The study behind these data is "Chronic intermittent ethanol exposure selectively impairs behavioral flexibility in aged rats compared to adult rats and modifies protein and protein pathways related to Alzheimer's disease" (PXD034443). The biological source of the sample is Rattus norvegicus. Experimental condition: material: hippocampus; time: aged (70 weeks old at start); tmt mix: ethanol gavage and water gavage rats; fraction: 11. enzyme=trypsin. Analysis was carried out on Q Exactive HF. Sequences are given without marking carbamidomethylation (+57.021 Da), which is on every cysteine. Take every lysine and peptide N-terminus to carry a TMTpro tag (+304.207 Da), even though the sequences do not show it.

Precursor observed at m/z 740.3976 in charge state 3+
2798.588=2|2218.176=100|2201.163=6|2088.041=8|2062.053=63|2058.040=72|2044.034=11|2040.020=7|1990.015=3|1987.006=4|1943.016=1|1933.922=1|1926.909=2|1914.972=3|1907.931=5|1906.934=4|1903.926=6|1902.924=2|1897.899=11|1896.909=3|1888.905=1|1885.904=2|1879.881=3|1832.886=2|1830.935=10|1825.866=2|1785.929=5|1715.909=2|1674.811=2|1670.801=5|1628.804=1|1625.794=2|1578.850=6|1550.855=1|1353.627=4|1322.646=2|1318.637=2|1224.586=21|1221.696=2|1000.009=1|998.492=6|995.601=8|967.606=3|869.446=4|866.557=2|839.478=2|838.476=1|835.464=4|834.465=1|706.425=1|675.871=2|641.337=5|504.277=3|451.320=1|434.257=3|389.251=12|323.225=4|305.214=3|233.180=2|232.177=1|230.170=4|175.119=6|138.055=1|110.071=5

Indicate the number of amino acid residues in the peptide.
13 amino acid residues.

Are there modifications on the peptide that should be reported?
No reportable modification.

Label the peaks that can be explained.
imm H	110.071
y1	175.119
intact tag	305.214
y3	389.251
b1	434.257
y4	504.277
y5	641.337
b6 2+	675.871
b2	866.557
y7	869.446
a3	967.606
b3	995.601
y8	998.492
b5	1221.696
y10	1224.586
y11	1353.627
a8	1550.855
b8	1578.850
b9	1715.909
y12	1785.929
b10	1830.935

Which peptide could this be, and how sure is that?
EKEPEEEVHDLTR (prob. 99%)

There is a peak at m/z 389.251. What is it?
For m/z 389.251, the assignment is y3: the last 3 residues (LTR), charge 1+.

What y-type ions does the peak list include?
y1, y3, y4, y5, y7, y8, y10, y11 and y12.

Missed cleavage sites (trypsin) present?
The number of missed sites is 1: after K2.